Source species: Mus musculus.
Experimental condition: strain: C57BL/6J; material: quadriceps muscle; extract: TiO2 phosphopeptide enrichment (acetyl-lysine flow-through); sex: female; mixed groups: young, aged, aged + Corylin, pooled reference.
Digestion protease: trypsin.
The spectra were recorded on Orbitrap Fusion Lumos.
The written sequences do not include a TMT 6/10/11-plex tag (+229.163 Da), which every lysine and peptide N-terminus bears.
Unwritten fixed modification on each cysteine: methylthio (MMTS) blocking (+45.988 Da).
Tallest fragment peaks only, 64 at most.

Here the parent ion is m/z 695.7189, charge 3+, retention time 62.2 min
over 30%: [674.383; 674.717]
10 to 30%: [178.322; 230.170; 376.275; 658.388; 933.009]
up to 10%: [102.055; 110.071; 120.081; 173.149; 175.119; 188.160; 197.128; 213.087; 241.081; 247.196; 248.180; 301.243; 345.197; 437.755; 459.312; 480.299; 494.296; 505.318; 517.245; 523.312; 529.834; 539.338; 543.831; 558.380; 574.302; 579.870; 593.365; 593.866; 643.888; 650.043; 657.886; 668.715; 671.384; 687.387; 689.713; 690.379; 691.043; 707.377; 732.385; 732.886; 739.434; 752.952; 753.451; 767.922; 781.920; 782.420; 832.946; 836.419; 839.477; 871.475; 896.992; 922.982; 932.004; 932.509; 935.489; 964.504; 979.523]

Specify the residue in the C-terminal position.
K (lysine).

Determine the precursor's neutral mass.
A neutral mass of 2084.135 Da follows from (m/z − 1.00728) × 3.

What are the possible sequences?
- DGDKLVVECVM(ox)K (firm)

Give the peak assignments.
102.055 → E immonium
230.170 → whole tag
345.197 → b1+
376.275 → y1+
437.755 → b4++
459.312 → y2-CH4SO+
494.296 → b5++
517.245 → b3+
523.312 → y2+
543.831 → b6++
558.380 → y3-CH4SO+
593.365 → b7++
593.866 → b7++ iso1
657.886 → b8++
658.388 → b8++ iso1
674.383 → parent-CH4SO+++
674.717 → parent-CH4SO+++ iso1
689.713 → parent-H2O+++
707.377 → y4-CH4SO+
732.385 → b9++
732.886 → b9++ iso1
781.920 → b10++
782.420 → b10++ iso1
836.419 → y5-CH4SO+
935.489 → y6-CH4SO+

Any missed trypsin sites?
Missed cleavage count: 1; located after K4.

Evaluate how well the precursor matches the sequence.
The calculated m/z is 695.7169, so the error is +2.9 ppm.

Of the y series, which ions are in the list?
y1 and y2.

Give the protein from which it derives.
Fatty acid-binding protein, adipocyte (Fabp4, P04117), residues 110 to 121.